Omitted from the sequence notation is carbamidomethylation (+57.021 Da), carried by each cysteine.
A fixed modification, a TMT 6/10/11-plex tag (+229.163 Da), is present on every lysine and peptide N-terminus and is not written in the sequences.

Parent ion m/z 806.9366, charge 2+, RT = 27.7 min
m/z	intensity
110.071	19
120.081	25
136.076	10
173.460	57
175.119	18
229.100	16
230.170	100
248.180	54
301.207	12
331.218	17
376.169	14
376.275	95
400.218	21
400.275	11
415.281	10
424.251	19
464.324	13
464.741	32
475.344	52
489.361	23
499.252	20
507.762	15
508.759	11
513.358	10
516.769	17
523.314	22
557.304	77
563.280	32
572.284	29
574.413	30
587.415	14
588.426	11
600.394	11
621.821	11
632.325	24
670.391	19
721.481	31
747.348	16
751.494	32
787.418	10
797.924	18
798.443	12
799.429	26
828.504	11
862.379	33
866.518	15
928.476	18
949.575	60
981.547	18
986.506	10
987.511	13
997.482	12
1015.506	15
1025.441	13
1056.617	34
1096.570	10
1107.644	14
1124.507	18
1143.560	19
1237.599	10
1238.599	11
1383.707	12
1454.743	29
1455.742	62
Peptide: TWDDDYVLK, confident
Modified residues: only the fixed ones
Theoretical neutral mass: 1611.8550 Da
Precursor error: +2.2 ppm
Matched intensity: 30%
Backbone bonds with an ion: 8 of 8
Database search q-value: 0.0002
Species: Homo sapiens
Peak labels:
- 136.08: imm Y
- 230.17: cleaved tag
- 331.22: b(1)
- 376.28: y(1)
- 489.36: y(2)
- 588.43: y(3)
- 632.33: b(3)
- 747.35: b(4)
- 751.49: y(4)
- 797.92: prec-H2O^2+
- 862.38: b(5)
- 866.52: y(5)
- 981.55: y(6)
- 1025.44: b(6)
- 1096.57: y(7)
- 1124.51: b(7)
- 1237.60: b(8)
- 1238.60: b(8) isotope
Probable second peptide in the scan: GHVFEESQVAGTPMFVVK, 3+, precursor 807.44. Ions: b(2) 424.25, y(2) 475.34, y(3) 574.41, b(4) 670.39, y(4) 721.48, b(5) 799.43, b(6) 928.48, y(6) 949.58, b(7) 1015.51, y(8) 1107.64, b(8) 1143.56

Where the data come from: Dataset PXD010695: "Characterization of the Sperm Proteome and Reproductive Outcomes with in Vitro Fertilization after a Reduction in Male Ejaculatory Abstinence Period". The specimen is from Homo sapiens. Sample conditions: material: sperm from semen; clinical group: normal. Cleaved with trypsin. Spectra from Orbitrap Fusion, fragmentation method HCD.